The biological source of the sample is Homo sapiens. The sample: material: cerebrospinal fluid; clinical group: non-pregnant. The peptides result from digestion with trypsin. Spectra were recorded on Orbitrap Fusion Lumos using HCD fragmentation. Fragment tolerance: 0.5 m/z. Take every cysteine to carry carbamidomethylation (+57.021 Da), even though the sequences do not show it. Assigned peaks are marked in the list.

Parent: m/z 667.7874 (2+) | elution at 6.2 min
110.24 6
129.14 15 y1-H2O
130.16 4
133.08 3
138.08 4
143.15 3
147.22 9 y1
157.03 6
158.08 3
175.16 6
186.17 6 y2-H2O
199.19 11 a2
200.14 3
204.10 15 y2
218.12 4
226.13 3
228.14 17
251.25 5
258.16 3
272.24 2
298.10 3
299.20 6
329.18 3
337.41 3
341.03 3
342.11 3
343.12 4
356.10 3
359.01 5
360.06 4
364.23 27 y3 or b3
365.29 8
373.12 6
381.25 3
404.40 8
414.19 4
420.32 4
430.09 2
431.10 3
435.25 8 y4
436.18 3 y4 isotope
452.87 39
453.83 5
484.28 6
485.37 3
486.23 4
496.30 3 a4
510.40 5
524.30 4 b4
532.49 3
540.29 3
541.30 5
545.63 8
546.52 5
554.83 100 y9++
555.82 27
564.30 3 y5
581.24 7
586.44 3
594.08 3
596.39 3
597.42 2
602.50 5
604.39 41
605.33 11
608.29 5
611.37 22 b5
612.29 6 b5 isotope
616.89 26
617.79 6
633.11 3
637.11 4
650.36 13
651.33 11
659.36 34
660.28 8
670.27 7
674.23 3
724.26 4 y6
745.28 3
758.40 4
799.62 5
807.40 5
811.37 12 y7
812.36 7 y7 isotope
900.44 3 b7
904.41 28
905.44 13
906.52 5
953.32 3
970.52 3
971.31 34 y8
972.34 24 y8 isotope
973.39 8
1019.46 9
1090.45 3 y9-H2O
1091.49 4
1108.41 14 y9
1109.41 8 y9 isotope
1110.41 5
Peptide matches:
1) ILHCSCQ(+0.98)ACGK 0.98
Modified residues: deamidation on Q7
Calculated mass: 1333.5577 Da
Error: +1.9 ppm
Share of listed intensity explained: 38%
From protein: Neuroblastoma suppressor of tumorigenicity 1 (NBL1, P41271)
Protein positions: 115-125
Organism: Homo sapiens
Observed mass: 1333.560 Da
Order not fixed by the main ion series: A8-C9